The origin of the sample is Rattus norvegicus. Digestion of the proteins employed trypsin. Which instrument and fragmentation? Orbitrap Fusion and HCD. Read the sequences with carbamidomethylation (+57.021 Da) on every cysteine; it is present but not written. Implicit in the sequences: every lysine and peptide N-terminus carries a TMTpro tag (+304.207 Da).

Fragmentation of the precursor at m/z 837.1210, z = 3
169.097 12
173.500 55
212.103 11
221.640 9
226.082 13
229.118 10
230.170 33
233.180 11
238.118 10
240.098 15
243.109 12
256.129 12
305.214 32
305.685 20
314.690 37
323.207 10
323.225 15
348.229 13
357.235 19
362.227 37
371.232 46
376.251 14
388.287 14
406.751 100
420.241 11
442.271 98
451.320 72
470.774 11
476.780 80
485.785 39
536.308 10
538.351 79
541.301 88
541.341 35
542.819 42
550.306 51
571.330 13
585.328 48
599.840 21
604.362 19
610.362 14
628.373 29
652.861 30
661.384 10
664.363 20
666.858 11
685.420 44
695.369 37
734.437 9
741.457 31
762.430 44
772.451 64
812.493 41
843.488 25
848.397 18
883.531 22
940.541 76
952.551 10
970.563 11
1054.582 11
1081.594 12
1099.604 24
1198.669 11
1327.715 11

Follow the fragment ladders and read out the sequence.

Precursor m/z 837.1210, charge 3+, neutral mass 2508.341 Da.

y series read C-terminus first; origin at water plus a proton (19.018):
y1 451.320: +432.302 = K(+304.21)
y2 538.351: +87.031 = S
y3 685.420: +147.069 = F
y4 772.451: +87.031 = S
y5 843.488: +71.037 = A
y6 940.541: +97.053 = P
y7 1054.582: +114.041 = N
Beyond the last y ion, up to the whole peptide (MH+): 1454.77 = residues left unassigned

Starting from a proton (1.007), the b series reads from the N-terminus:
b1 442.271: +441.264 = H with the terminal +304.21
b2 541.341: +99.070 = V
b3 628.373: +87.032 = S
b4 741.457: +113.084 = L/I
b5 812.493: +71.036 = A
b6 883.531: +71.038 = A
b7 970.563: +87.032 = S
b8 1099.604: +129.041 = E
b9 1198.669: +99.065 = V
b10 1327.715: +129.046 = E

Joining the ladders at b 1327.715 and y 1054.582: 128.06 = Q

matched_peptide = HVSIAASEVEQNPASFSK; calculated_mass = 2508.347 Da. These steps cannot tell L from I.

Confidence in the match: 99%
Peaks accounted for: PA internal at 169.10 | NP internal at 212.10 | b1++ at 221.64 | EV internal at 229.12 | PAS-H2O internal at 238.12 | QN internal at 243.11 | PAS internal at 256.13 | cleaved tag at 305.21 | b3-H2O++ at 305.69 | b3++ at 314.69 | b4-H2O++ at 362.23 | b4++ at 371.23 | b5++ at 406.75 | b1+ at 442.27 | y1+ at 451.32 | y6++ at 470.77 | b7-H2O++ at 476.78 | b7++ at 485.79 | y2+ at 538.35 | b8-H2O++ at 541.30 | b2+ at 541.34 | b8++ at 550.31 | b9++ at 599.84 | b3-H2O+ at 610.36 | b3+ at 628.37 | b10++ at 664.36 | y3+ at 685.42 | b4+ at 741.46 | y4+ at 772.45 | b5+ at 812.49 | y5+ at 843.49 | b6+ at 883.53 | y6+ at 940.54 | b7-H2O+ at 952.55 | b7+ at 970.56 | y7+ at 1054.58 | b8-H2O+ at 1081.59 | b8+ at 1099.60 | b9+ at 1198.67 | b10+ at 1327.72